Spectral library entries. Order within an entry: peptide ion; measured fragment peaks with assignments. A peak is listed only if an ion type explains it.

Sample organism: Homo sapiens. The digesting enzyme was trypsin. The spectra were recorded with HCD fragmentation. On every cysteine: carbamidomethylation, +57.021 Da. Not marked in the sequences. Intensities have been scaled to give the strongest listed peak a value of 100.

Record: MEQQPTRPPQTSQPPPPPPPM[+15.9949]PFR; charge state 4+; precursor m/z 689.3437
'167.118' '6' = int. PP-CO
'195.112' '9' = int. PP
'233.096' '9' = a2
'257.124' '16' = int. QQ
'261.090' '15' = b2
'380.693' '9' = y6++
'389.148' '20' = b3
'429.220' '19' = y7++
'477.746' '28' = y8++
'517.207' '30' = b4
'526.273' '31' = y9++
'536.258' '11' = int. PPPPM[+15.9949]
'574.799' '18' = y10++
'591.329' '5' = y11-CH4SO++
'597.291' '14' = b10++
'599.334' '6' = y5-CH4SO
'623.326' '33' = y11++
'639.309' '22' = int. PPQTSQ
'647.812' '12' = b11++
'663.328' '12' = y5
'682.326' '12' = b12-H2O++
'691.335' '13' = b12++
'691.836' '13' = b12++ isotope
'696.382' '24' = y6-CH4SO
'746.353' '46' = b13-H2O++
'755.358' '100' = b13++
'760.380' '36' = y6
'793.434' '50' = y7-CH4SO
'803.887' '9' = b14++
'804.388' '9' = b14++ isotope
'857.433' '75' = y7
'871.409' '32' = b7
'890.487' '58' = y8-CH4SO
'954.486' '78' = y8
'987.539' '26' = y9-CH4SO
'1051.540' '34' = y9
'1148.591' '8' = y10
Certainty: very strong, 99%

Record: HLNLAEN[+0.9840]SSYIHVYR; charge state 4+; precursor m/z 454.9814
'110.071' '10' = imm. H
'136.076' '15' = imm. Y
'200.140' '7' = int. LN-CO
'228.135' '8' = int. LN
'249.160' '26' = int. YI-CO
'251.150' '10' = b2
'275.162' '10' = b5++
'277.155' '12' = int. YI
'287.659' '8' = y4++
'338.183' '12' = y2
'344.199' '4' = y5++
'347.183' '18' = b3-H2O
'365.192' '32' = b3
'425.733' '9' = y6++
'437.253' '14' = y3
'469.248' '17' = y7++
'478.278' '100' = b4
'512.763' '28' = y8++
'549.316' '27' = b5
'561.271' '6' = y9-H2O++
'570.279' '38' = y9++
'574.309' '34' = y4
'625.795' '42' = y10-H2O++
'634.799' '50' = y10++
'687.396' '17' = y5
'850.449' '7' = y6
'937.492' '3' = y7
Certainty: very strong, 99%